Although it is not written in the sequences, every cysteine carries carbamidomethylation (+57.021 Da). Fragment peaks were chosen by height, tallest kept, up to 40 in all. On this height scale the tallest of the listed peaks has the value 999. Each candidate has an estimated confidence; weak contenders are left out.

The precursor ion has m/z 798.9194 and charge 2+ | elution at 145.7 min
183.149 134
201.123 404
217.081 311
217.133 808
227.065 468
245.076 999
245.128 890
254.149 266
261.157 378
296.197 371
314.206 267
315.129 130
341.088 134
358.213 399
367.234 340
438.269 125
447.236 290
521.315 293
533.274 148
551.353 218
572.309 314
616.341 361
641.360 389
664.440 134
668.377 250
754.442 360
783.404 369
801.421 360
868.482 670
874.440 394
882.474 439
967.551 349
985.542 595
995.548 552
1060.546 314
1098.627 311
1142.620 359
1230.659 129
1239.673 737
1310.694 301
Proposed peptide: EDIPFLVDFFLNK, 0.99
Mass error: +0.4 ppm
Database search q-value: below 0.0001
Neutral mass: 1595.824 Da
Residues whose order the peaks leave open: E1-D2, F10-L11, N12-K13
Assignments:
ion	m/z
y2+	261.157
y4+	521.315
y5+	668.377
y6+	783.404
y7+	882.474
y8+	995.548
y9+	1142.620
y10+	1239.673
b2+	245.076
b2-H2O+	227.065
a2+	217.081
internal IPF	358.213
internal PFLVD	572.309

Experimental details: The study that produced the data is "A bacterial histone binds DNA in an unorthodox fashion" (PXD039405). Peptides were produced with trypsin as the protease. Fragmentation = HCD.